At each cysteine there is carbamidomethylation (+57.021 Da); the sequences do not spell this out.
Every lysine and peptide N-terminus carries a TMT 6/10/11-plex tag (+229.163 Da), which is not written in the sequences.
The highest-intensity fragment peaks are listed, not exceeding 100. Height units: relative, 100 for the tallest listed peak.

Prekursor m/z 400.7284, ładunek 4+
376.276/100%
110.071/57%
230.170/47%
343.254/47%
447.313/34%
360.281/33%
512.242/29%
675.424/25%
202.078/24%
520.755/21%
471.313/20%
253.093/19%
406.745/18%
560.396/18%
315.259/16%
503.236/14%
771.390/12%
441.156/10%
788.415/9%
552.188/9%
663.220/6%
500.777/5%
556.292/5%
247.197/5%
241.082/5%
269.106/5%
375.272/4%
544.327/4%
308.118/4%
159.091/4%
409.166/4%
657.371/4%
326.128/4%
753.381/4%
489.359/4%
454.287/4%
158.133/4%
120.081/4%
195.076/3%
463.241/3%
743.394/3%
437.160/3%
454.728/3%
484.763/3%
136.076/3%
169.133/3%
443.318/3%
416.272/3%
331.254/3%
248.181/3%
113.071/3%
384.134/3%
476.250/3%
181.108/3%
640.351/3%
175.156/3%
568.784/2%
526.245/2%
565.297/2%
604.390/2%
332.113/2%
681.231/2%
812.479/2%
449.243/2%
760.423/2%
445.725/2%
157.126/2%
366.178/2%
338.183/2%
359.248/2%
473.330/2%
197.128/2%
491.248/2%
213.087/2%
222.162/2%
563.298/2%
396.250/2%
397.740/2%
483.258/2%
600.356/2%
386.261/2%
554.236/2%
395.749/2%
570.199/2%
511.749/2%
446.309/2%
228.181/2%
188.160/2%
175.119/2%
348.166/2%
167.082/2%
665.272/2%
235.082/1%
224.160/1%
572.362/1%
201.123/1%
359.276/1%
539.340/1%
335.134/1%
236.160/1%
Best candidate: LQEGMHN[+0.9840]LAK [99%]
Modifications: deamidation on N7
Chemical formula: C64[13C]8H120N16[15N]2O20S
Theoretical neutral mass: 1598.8856 Da
Precursor mass error: -0.7 ppm
Explained intensity: 70%
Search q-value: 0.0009
Order not fixed by the main ion series: none
Ion assignments:
| m/z | ion |
|---|---|
| 376.28 | y1 |
| 447.31 | y2 |
| 224.16 | y2++ |
| 560.40 | y3 |
| 675.42 | y4 |
| 812.48 | y5 |
| 406.75 | y5++ |
| 500.78 | y7++ |
| 565.30 | y8++ |
| 343.25 | b1 |
| 471.31 | b2 |
| 600.36 | b3 |
| 657.37 | b4 |
| 788.42 | b5 |
| 463.24 | b6++ |
| 520.76 | b7++ |
| 359.25 | y1-NH3 |
| 556.29 | y8-H2O++ |
| 454.29 | b2-NH3 |
| 640.35 | b4-NH3 |
| 771.39 | b5-NH3 |
| 454.73 | b6-NH3++ |
| 511.75 | b7-H2O++ |
| 512.24 | b7-NH3++ |
| 568.78 | b8-NH3++ |
| 315.26 | a1 |
| 443.32 | a2 |
| 572.36 | a3 |
| 760.42 | a5 |
| 253.09 | internal-HN[+0.9840] |
| 269.11 | internal-MH |
| 326.13 | internal-GMH |
| 366.18 | internal-HN[+0.9840]L |
| 384.13 | internal-MHN[+0.9840] |
| 441.16 | internal-GMHN[+0.9840] |
| 110.07 | immonium H |
| 230.17 | intact tag |

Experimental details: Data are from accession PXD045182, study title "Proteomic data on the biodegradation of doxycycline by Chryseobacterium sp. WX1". The sample was sourced from Chryseobacterium sp. P567. Cleaved with trypsin. Peptides were fragmented with HCD and the spectra were recorded on Orbitrap Exploris 480.